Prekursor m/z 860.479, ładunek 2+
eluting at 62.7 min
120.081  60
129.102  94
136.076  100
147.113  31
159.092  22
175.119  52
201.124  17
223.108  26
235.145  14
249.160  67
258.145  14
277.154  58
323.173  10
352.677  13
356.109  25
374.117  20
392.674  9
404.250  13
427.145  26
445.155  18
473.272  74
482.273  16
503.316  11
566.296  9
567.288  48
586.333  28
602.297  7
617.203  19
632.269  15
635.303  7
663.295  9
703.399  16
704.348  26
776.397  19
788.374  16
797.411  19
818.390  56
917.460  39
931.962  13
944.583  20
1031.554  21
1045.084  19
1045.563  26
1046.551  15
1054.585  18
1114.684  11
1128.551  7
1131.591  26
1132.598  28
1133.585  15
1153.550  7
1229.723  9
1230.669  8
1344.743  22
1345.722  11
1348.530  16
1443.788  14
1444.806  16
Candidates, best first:
#1 IYVDDGLISLQVKEK | 99%
Modified residues: none
Formula: C78H130N18O25
Calculated monoisotopic mass: 1718.9455 Da
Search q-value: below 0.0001
From protein: Pyruvate kinase PKM (Pkm, P52480)
Position in protein: 174-188
Neutral mass: 1718.943 Da
Assignments: 129.102 = y1-H2O | 136.076 = imm(Y) | 147.113 = y1 | 249.160 = a2 | 258.145 = y2-H2O | 277.154 = b2 | 404.250 = y3 | 503.316 = y4 | 635.303 = a6 | 663.295 = b6 | 776.397 = b7 | 944.583 = y8 | 1114.684 = y10 | 1229.723 = y11 | 1344.743 = y12 | 1443.788 = y13 | 1444.806 = b13

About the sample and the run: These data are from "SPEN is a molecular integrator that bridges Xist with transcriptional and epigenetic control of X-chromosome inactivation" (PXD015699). Source organism: Mus musculus. enzyme=trypsin. MS/MS on Q Exactive HF-X, fragmentation by HCD.